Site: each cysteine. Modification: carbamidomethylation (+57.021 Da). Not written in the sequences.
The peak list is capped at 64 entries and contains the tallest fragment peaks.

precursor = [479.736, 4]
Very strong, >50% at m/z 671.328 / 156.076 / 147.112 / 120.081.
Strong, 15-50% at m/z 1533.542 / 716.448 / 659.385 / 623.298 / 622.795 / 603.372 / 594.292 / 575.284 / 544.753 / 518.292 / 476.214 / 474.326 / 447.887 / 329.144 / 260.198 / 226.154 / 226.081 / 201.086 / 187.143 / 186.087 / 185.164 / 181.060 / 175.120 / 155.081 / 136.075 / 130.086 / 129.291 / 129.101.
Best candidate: AEQFVPGVGFEADREKH, 99%
Modifications: none
Molecular formula: C85H126N24O27
Theoretical neutral mass: 1914.9224 Da
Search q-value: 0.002
Taxon: Caenorhabditis elegans
Precursor neutral mass: 1914.915 Da
Order taken from the database: A1-E2, G9-K16
What each peak is: 120.08 [imm F]; 155.08 [internal-PG]; 156.08 [y1]; 201.09 [b2]; 329.14 [b3]; 447.89 [y12^3+]; 476.21 [b4]; 544.75 [y9^2+]; 575.28 [b5]; 594.29 [y10^2+]; 622.80 [y11^2+]; 623.30 [y11^2+ M+1]; 671.33 [y12^2+]

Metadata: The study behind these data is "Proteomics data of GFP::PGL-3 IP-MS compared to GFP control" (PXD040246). The sample derives from Caenorhabditis elegans. Recorded for this sample: material: embryos; treatment: heat stress (26 °C); extract: GFP-Trap immunoprecipitation. Digestion protease: trypsin. Instrument = Orbitrap Exploris 480; fragmentation = HCD.